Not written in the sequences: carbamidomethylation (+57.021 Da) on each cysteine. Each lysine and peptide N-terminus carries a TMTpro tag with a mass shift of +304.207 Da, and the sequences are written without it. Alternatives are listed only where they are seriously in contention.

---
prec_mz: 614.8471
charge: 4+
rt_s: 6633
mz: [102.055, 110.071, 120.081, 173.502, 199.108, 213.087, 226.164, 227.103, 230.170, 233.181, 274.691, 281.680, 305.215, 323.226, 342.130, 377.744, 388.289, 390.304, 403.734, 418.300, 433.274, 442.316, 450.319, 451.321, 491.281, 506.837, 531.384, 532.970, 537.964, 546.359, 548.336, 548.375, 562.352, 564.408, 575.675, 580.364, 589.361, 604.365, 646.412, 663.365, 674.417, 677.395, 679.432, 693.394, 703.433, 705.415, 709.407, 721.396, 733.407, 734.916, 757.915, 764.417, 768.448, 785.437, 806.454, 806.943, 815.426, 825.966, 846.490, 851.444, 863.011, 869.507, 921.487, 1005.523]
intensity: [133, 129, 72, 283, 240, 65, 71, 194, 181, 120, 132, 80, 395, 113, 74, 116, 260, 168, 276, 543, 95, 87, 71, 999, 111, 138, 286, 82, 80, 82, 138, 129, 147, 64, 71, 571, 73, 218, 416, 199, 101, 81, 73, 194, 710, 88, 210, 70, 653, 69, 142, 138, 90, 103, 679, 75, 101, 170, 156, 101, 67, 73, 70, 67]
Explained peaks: 451.321 y1+, 226.164 y1++, 580.364 y2+, 709.407 y3+, 806.454 y4+, 403.734 y4++, 921.487 y5+, 677.395 y6++, 734.916 y7++, 785.437 y8++, 418.300 b1+, 531.384 b2+, 646.412 b3+, 703.433 b4+, 768.448 b9++, 825.966 b10++, 562.352 y2-H2O+, 281.680 y2-H2O++, 869.507 b6-H2O+, 390.304 a1+, 199.108 int. PE-CO, 213.087 int. DP, 227.103 int. PE, 342.130 int. DPE, 548.336 int. DK, 663.365 int. DKD, 764.417 int. TDKD, 102.055 immonium E, 305.215 whole tag
Plausible peptides:
1. LLDGPSTDKDPEEK, 0.99
Modifications: only the fixed ones; Monoisotopic mass: 2455.3628 Da; Precursor error: -1.4 ppm; Explained intensity: 62%; Backbone bonds with an ion: 12 of 13; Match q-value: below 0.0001; From protein: Transcription elongation factor A protein 1 (Tcea1, P10711); Protein positions: 76-89; Species: Mus musculus; Residues the ladder does not order: P5-S6

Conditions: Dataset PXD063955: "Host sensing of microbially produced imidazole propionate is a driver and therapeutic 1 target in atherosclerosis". Sampled organism(s): Mus musculus. The peptides result from digestion with trypsin. Fragmentation: HCD; instrument: Orbitrap Fusion.